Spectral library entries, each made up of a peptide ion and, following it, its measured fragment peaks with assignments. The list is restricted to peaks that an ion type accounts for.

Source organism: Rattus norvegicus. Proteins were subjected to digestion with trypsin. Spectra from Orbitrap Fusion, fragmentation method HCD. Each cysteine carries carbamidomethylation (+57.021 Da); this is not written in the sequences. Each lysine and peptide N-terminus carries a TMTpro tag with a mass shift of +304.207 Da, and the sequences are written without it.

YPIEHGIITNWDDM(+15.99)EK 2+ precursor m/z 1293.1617
	305.21	0.329 cleaved tag
	421.26	0.046 int. HGII
	440.28	0.390 a1
	451.32	0.266 y1
	468.28	1.000 b1
	565.33	0.085 b2
	580.36	0.108 y2
	650.42	0.102 a3
	663.40	0.210 y3-64
	678.41	0.198 b3
	727.40	0.065 y3
	778.43	0.141 y4-64
	779.46	0.069 a4
	807.46	0.357 b4
	842.42	0.041 y4
	893.45	0.062 y5-64
	1027.53	0.083 y15-64^2
	1059.53	0.039 y15^2
	1079.53	0.058 y6-64
	1193.58	0.060 y7-64
	1227.71	0.058 b8
	1261.16	0.127 prec-64^2
	1358.62	0.033 y8
Confidence: 0.99